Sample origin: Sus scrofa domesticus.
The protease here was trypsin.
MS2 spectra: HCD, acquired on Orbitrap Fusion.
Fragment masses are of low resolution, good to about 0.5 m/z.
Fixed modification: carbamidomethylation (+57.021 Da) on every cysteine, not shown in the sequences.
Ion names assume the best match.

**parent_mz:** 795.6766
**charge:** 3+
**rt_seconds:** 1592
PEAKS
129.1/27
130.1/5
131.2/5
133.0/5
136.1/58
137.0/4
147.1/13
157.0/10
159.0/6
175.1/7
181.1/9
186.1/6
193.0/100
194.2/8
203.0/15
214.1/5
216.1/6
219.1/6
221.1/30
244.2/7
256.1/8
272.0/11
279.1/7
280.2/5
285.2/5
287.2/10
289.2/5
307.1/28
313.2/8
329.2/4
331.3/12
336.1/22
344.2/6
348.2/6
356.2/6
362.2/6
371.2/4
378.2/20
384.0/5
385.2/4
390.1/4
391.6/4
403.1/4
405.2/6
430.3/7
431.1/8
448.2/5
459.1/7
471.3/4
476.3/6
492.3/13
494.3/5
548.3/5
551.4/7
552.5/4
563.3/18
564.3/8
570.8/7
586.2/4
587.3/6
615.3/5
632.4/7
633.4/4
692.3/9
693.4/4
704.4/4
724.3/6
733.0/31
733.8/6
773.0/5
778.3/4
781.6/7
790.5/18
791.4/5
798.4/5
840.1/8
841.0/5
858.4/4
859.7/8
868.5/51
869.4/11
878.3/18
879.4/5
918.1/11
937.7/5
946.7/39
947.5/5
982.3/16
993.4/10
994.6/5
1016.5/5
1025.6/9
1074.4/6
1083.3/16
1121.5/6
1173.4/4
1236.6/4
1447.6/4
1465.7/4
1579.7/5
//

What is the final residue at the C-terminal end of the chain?
Lysine [K].

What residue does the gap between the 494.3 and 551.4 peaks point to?
With a residue mass of 57.0, glycine (G) matches the gap of 57.1.

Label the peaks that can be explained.
y1 +K = 147.1, y2 +C = 307.1, y3 +A = 378.2, y4 +N = 492.3, y5 +A = 563.3, y6 +E = 692.3, y7 +W = 878.3, y8 +D = 993.4, y9 +K = 1121.5, y10 +D = 1236.6, y12(2+) +GN = 704.4, y13(2+) +G = 733.0, y14 +D = 1579.7, y14(2+) = 790.5, y15(2+) +V = 840.1, y16(2+) +G = 868.5, y17(2+) +V = 918.1, y18(2+) +G = 946.7, y19(2+) +A = 982.3, y20(2+) +S = 1025.6, y21(2+) +D = 1083.3, b2 +GY = 221.1, b3 +D = 336.1, b5 +SA = 494.3, b6 +G = 551.4, y1-H2O = 129.1, y13-NH3 = 1447.6, b2-H2O = 203.0, b4-H2O = 405.2, b5-H2O = 476.3, b7-H2O = 632.4, a2 = 193.0, a9 = 778.3, imm(Y) = 136.1, imm(W) = 159.0, y5+i = 564.3, y6+i = 693.4, y7+i = 879.4

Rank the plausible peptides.
GYDSAGVGVDGGNDKDWEANACK (prob. 99%)

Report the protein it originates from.
Glutamine--fructose-6-phosphate aminotransferase [isomerizing] 1 (GFPT1, A0A8D0SAU1), residues 34 to 56; it is shared, with other genes numbering 1.

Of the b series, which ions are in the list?
b2, b3, b5 and b6.

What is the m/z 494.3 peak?
Assignment for m/z 494.3: b5, i.e. the first 5 residues (GYDSA), charge 1+.